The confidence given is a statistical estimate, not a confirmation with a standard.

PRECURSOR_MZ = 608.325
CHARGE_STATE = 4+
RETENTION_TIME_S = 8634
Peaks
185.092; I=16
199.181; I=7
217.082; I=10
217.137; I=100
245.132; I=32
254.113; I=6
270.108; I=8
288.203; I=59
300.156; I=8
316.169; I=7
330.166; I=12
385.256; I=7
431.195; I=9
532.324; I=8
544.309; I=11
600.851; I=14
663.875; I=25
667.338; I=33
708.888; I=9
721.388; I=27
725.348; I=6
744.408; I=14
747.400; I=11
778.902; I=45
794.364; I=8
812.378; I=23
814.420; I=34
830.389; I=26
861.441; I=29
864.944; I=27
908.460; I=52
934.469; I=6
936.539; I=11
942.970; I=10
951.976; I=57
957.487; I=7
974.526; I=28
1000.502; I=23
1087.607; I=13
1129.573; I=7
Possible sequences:
1. EALKADDSIASELLLNSEKDIR | 90%
PTMs: none
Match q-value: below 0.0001
From protein: Isochorismate synthase MenF (menF, Q8KBE9)
Taxon: Chlorobaculum tepidum
Observed mass: 2429.271 Da
Order taken from the database: E1-S8, S11-E12, S17-D20, I21-R22
Marked peaks: 288.203: y2; 861.441: y7; 974.526: y8; 830.389: b8; 812.378: b8-H2O; 600.851: y10 2+; 744.408: y13 2+; 1087.607: y9; 330.166: int. SEL; 544.309: y9 2+; 747.400: y6; 708.888: y12 2+; 725.348: b7-H2O
Likely co-fragmented peptide: MLADPSSTADDFSRPGHIFPLR (4+, m/z 608.30): 245.132: b2; 316.169: b3; 385.256: y3; 431.195: b4; 532.324: y4; 936.539: y8

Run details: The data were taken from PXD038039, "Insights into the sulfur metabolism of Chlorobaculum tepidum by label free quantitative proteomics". Sample: Chlorobaculum tepidum TLS. The sample: material: whole cell lysate; time: 20 hours post incubation. Proteolysis: trypsin. The experiment used HCD for fragmentation.